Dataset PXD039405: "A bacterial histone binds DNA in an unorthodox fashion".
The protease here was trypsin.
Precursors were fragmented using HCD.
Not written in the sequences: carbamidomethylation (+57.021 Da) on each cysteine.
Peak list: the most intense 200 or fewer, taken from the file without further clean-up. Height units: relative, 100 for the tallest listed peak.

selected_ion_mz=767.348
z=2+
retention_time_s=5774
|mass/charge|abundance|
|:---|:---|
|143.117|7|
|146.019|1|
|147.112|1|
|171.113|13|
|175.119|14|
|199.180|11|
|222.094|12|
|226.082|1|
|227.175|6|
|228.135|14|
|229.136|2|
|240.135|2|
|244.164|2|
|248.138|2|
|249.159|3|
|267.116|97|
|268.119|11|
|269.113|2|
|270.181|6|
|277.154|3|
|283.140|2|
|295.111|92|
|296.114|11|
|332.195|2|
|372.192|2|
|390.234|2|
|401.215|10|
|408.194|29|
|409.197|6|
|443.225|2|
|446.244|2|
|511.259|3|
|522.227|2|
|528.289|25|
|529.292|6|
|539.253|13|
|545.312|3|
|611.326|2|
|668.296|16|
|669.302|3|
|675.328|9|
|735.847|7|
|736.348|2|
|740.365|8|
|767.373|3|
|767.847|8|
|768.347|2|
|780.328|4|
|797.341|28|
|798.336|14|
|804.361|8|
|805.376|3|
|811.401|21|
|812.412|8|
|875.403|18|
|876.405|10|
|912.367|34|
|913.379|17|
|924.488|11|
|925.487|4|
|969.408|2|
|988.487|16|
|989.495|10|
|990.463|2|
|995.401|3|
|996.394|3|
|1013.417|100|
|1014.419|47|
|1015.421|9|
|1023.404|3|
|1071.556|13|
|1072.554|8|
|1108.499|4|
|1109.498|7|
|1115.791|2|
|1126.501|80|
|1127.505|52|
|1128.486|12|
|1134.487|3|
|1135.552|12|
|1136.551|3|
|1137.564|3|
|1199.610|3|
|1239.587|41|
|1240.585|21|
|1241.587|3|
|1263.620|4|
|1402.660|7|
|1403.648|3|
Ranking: {"MYILTDEENSYR": "99%"}
Mods: none
Matched intensity: 66%
Cleavages seen: 9 of 11
Source protein: HD-GYP domain-containing protein (Bd1817, Q6MM30)
Position in protein: 55-66
Organism: Bdellovibrio bacteriovorus
Order not fixed by the main ion series: N9-Y11
Explained peaks:
y1 +R: 175.119
y4 +NSY: 539.253
y5 +E: 668.296
y6 +E: 797.341
y7 +D: 912.367
y8 +T: 1013.417
y9 +L: 1126.501
y10 +I: 1239.587
y11 +Y: 1402.660
b2 +MY: 295.111
b3 +I: 408.194
y4-NH3: 522.227
y8-H2O: 995.401
y9-H2O: 1108.499
a2: 267.116
int(IL-CO): 199.180
int(IL): 227.175
int(YI-CO): 249.159
int(YI): 277.154
a2 13C: 268.119
b2 13C: 296.114
b3 13C: 409.197
y5 13C: 669.302
y8 13C: 1014.419
y8 13C2: 1015.421
y9 13C: 1127.505
y10 13C: 1240.585
y10 13C2: 1241.587
Probably co-isolated: AVVQFLAEM(ox)PGQAR (2+, m/z 766.90): b2 171.113, b3 270.181, y5 528.289, y6 675.328, y7 804.361, y8 875.403, y9 988.487, y10 1135.552, y11 1263.620